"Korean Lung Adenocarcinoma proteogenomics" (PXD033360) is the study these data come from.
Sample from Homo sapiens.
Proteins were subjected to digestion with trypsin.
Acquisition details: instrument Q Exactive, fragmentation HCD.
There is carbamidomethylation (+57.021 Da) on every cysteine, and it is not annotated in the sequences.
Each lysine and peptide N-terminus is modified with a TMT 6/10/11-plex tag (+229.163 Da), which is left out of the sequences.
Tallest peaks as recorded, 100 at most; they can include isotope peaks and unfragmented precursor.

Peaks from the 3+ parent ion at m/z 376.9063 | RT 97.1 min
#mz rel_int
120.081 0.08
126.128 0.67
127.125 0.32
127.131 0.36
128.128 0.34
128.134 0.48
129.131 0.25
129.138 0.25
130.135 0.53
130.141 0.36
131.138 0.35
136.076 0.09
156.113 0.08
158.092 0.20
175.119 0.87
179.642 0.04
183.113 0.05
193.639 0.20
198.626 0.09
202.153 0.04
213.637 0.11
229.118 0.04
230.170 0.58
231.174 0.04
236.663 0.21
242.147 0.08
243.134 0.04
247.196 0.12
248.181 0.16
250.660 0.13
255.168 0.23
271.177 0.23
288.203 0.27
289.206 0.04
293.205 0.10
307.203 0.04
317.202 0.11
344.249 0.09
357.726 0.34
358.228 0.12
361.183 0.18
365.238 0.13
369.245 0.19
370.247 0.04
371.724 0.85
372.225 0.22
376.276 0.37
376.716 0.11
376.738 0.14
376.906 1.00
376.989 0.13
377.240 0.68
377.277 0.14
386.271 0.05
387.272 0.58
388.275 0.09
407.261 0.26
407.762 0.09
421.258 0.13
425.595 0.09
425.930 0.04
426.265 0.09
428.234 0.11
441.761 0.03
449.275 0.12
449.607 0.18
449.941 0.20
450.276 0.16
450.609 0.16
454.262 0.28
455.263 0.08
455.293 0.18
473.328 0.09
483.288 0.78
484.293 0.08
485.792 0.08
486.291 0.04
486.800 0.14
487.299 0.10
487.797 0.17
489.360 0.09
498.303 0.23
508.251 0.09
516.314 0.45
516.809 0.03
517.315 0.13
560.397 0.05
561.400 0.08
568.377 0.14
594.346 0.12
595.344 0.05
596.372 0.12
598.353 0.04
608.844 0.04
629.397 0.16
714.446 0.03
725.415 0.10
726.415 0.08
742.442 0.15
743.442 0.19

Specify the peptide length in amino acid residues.
Length: 7 residues.

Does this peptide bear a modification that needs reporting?
Nope.

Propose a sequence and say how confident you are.
- RNLEVLR - very high, 99%

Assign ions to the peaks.
tag reporter (126.128); tag reporter (127.125); tag reporter (127.131); tag reporter (128.128); tag reporter (128.134); tag reporter (129.131); tag reporter (129.138); tag reporter (130.135); tag reporter (130.141); tag reporter (131.138); y1-NH3 (158.092); y1 (175.119); b1(2+) (193.639); internal-EV (229.118); intact tag (230.170); intact tag M+1 (231.174); b2-NH3(2+) (242.147); internal-LE (243.134); b2(2+) (250.660); y2-NH3 (271.177); y2 (288.203); y2 M+1 (289.206); b3(2+) (307.203); b4(2+) (371.724); b4(2+) M+1 (372.225); p(3+) (376.906); p(3+) M+1 (377.240); b1 (386.271); y3 (387.272); y3 M+1 (388.275); b5(2+) (421.258); b2-NH3 (483.288); b2-NH3 M+1 (484.293); y4-H2O (498.303); y4 (516.314); y4 M+1 (517.315); b3-NH3 (596.372); y5 (629.397); a4 (714.446); b4-NH3 (725.415); b4-NH3 M+1 (726.415); b4 (742.442); y6 (743.442)

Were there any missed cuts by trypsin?
Yes, 1: after R1.

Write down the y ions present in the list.
y1, y2, y3, y4, y5 and y6.

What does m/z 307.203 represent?
The peak at m/z 307.203 belongs to b3(2+), i.e. the first 3 residues (RNL), charge 2+.